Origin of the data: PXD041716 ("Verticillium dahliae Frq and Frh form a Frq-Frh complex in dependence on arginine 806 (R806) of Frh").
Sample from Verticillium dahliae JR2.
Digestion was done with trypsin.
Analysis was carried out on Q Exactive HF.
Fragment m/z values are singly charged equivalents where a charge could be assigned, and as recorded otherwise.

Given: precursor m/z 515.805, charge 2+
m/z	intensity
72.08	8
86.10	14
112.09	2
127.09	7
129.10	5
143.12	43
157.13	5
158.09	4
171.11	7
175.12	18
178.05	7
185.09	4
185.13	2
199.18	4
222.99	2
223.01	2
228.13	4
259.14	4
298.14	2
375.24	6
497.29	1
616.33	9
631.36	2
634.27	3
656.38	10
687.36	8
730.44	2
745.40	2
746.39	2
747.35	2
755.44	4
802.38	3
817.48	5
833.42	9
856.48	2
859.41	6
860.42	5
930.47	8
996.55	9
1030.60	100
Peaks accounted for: y1 +R = 175.12, y3 +VT = 375.24, y6 +LLE = 730.44, y7 +S = 817.48, b5 = 656.38, b6 +V = 755.44, b7 +T = 856.48, y1-NH3 = 158.09, y2-NH3 = 259.14, p = 1030.60, imm. V = 72.08, imm. L/I = 86.10, imm. R-NH3 = 112.09
Rank 1: (cam)-RSLLEVTR
Match confidence: 0.85
Mods: carbamidomethylation on the N-terminus; Formula: C43H79N15O14; Share of listed intensity explained: 52%; Bond coverage: 5 of 7